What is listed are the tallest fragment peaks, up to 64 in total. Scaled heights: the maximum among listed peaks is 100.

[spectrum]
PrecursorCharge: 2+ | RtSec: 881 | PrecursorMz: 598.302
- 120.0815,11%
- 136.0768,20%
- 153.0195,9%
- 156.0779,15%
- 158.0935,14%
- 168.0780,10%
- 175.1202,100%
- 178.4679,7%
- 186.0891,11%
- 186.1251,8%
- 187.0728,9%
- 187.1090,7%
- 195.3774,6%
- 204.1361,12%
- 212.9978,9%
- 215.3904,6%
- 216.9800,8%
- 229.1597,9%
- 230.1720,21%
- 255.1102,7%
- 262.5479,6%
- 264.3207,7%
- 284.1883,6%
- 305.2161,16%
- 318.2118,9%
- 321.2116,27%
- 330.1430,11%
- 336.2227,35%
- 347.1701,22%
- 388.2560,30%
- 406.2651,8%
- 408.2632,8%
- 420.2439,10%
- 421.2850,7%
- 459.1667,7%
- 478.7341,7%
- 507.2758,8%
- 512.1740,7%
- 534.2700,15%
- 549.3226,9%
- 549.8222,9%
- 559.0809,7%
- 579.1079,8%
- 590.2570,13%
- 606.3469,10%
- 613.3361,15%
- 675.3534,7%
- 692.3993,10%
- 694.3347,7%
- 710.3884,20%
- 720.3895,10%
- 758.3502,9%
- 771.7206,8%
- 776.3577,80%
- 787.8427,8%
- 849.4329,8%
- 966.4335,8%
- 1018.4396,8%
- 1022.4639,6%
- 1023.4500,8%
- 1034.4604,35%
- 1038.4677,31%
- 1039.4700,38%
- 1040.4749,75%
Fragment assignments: 175.1202: y_1; 347.1701: y_3; 590.2570: y_6; 776.3577: y_8; 420.2439: b_1; 507.2758: b_2; 606.3469: b_3; 720.3895: b_5; 849.4329: b_6; 158.0935: y_1-NH3; 330.1430: y_3-NH3; 758.3502: y_8-H2O; 692.3993: a_5; 305.2161: cleaved tag
Likeliest peptide: (+304.21)-DSVGGEGDR [highly likely, 95%]
Modified residues: a TMTpro tag on the N-terminus
Elemental formula: C41[13C]7H79N13[15N]2O20
Theoretical neutral mass: 1194.5801 Da
Bond coverage: 6 of 8
From protein: Acetyl-coenzyme A transporter 1 (Slc33a1, Q99J27)
Residues: 41-49
Precursor neutral mass: 1194.589 Da

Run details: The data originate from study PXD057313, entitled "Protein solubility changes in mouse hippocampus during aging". Sample from Mus musculus. Sample details: run type: fraction series; material: hippocampus; fraction: 7. Enzyme: trypsin. Instrument: Orbitrap Exploris 480 (fragmentation by HCD).